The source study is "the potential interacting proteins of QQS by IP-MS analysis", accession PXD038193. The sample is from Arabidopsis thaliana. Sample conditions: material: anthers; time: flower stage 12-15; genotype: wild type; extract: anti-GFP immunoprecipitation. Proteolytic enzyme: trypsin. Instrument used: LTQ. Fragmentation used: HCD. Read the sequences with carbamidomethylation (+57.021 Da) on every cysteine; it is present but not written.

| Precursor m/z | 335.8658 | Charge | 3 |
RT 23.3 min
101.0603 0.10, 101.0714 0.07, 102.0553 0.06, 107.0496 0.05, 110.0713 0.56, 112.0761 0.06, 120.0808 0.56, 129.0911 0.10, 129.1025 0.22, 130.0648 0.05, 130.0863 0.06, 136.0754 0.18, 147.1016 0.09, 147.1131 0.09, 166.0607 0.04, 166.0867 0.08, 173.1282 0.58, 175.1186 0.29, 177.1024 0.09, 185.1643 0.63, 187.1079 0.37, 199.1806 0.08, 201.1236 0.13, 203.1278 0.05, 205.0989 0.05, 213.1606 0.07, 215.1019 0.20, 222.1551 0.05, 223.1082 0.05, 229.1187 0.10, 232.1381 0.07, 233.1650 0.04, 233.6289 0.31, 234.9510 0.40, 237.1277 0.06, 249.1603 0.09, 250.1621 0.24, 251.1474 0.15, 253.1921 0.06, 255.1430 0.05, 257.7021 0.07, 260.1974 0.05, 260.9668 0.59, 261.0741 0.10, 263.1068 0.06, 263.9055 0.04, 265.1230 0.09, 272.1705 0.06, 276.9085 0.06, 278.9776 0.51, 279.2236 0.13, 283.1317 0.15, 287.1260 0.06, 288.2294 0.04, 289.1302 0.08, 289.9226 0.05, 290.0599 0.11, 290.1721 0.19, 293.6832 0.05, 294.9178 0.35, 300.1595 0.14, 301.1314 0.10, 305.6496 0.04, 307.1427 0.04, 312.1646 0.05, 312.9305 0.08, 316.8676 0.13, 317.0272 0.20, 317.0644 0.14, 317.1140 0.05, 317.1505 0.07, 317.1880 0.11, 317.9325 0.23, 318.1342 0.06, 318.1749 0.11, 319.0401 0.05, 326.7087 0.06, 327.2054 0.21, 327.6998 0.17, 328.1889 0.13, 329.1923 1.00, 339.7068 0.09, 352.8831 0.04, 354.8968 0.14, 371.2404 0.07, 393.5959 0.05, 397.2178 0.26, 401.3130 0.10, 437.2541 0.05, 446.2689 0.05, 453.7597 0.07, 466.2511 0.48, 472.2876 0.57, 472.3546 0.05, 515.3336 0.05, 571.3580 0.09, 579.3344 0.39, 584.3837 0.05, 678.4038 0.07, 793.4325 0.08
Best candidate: VIDVLHPGR
Assignment confidence: 0.99
Competing matches: none
Precursor error: -1.1 ppm
Explained intensity: 31%
Bond coverage: 8 of 8
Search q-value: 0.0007
Fragment matches: 329.1923 y3, 185.1643 a2, 110.0713 imm H, 466.2511 y4, 579.3344 y5, 233.6289 y4^2+, 175.1186 y1, 397.2178 y7^2+, 290.1721 y5^2+, 328.1889 b3, 339.7068 y6^2+, 793.4325 y7, 232.1381 y2, 213.1606 b2, 453.7597 y8^2+, 678.4038 y6, 312.1646 y3-NH3